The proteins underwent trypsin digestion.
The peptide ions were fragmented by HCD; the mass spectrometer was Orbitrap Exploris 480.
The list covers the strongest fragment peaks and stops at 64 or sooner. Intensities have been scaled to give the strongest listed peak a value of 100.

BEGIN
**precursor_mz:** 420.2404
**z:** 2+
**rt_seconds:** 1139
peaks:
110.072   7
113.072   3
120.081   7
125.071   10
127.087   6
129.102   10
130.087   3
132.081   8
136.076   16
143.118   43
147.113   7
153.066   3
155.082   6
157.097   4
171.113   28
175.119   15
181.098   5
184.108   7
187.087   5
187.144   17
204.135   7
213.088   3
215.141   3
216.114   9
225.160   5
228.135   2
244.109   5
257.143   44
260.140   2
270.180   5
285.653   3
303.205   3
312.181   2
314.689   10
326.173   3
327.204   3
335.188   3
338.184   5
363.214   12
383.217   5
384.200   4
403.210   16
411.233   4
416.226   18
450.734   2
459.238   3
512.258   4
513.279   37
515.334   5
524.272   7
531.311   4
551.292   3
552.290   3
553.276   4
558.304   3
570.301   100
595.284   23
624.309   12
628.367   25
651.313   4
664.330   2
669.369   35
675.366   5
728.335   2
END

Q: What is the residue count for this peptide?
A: Length: 9 residues.

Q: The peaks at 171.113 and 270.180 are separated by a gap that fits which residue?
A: The spacing of 99.067 matches valine (V), whose residue mass is 99.068.

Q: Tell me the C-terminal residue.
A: The residue is arginine (R).

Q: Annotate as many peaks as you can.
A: y6 at 570.301; y5 2+ at 257.143; a2 at 143.118; y5 at 513.279; y7 at 669.369; b2 at 171.113; y4 at 416.226; y1 at 175.119; int(VG-CO) at 129.102; int(GP) at 155.082; int(GP-CO) at 127.087; y8-NH3 2+ at 383.217; b3 at 270.180; y6-NH3 at 553.276; int(VG) at 157.097; precursor-H2O 2+ at 411.233; b4 at 327.204; y7 2+ at 335.188; y6-H2O at 552.290; y6 2+ at 285.653

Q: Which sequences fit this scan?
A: GLVGPPGSR
P(correct): 99%
Runners-up: none

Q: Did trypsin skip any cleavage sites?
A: No, none.

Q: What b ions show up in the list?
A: b2, b3 and b4.